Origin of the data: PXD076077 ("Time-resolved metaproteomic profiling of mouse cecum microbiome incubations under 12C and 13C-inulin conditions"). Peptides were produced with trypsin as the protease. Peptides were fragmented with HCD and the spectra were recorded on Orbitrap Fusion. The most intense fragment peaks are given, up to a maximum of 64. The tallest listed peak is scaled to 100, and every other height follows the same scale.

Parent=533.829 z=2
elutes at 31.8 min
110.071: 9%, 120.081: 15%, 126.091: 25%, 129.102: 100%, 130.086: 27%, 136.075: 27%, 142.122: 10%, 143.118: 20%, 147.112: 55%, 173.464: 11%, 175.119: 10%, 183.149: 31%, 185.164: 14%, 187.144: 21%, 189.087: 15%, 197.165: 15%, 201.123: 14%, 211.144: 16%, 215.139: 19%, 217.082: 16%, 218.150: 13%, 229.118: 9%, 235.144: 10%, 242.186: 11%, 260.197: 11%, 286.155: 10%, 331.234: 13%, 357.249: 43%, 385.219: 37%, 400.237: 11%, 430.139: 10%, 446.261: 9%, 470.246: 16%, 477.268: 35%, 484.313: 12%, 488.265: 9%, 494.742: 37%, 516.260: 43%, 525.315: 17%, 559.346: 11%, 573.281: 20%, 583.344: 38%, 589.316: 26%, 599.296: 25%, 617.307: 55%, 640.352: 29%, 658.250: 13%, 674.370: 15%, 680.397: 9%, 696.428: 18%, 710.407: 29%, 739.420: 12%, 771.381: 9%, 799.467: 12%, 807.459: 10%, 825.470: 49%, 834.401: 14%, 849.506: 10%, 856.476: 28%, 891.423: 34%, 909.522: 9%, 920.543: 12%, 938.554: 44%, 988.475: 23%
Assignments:
147.112 y1
260.197 y2
357.249 y3
583.344 y5
696.428 y6
825.470 y7
938.554 y8
242.186 b2
484.313 b4
710.407 b6
807.459 b7
920.543 b8
129.102 y1-H2O
130.086 y1-NH3
525.315 prec-NH3++
Shortlist:
1. KLELPEPIK 99%
PTMs: none; Calculated monoisotopic mass: 1065.6434 Da; Bond coverage: 7 of 8; Stretches of unproven order: P5-E6